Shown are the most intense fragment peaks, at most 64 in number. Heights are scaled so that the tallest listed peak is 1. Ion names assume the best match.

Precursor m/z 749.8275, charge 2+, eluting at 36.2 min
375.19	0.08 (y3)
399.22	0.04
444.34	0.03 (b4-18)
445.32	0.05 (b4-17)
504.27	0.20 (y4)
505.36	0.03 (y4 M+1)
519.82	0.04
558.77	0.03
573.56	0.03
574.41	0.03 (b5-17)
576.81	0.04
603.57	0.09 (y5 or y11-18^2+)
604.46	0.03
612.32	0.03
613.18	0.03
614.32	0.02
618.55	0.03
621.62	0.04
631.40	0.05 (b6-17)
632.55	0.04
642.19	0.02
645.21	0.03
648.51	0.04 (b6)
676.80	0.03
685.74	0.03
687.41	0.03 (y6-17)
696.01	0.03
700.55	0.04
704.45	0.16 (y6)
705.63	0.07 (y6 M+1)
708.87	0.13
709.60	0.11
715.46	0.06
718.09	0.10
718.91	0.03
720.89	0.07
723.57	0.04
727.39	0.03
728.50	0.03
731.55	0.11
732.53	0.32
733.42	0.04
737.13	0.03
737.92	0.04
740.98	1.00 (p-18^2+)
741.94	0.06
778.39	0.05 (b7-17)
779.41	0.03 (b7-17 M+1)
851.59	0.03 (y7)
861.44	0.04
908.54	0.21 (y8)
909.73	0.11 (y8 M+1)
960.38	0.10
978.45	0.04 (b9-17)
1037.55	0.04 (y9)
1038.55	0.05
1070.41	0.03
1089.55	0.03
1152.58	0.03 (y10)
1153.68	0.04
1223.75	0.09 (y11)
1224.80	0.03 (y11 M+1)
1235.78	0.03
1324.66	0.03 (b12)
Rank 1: QFADEGM[Oxidation]TVEEAR
Assignment confidence: firm, 99%
PTMs: oxidation on M7 | Chemical formula: C61H95N17O25S | Precursor mass error: -0.1 ppm | Bond coverage: 9 of 12 | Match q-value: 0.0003 | Precursor neutral mass: 1497.640 Da | Residues the ladder does not order: Q1-F2, T8-V9, E11-A12

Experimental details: Sample source (organism): Clostridioides difficile 050-P50-2011. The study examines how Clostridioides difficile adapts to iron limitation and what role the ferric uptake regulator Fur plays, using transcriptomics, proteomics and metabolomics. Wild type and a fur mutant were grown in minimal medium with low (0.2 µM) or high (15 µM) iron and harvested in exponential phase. Sample conditions: material: cells (cytoplasmic proteome); genotype: wild type; treatment: high iron; dose: 15 µM iron; time: exponential growth phase; medium: Clostridium difficile minimal medium (CDMM). Protease for the digest: trypsin. Precursors were fragmented using CID; instrument: LTQ Orbitrap Elite. Low-resolution MS/MS; allow 0.5 m/z on fragment masses.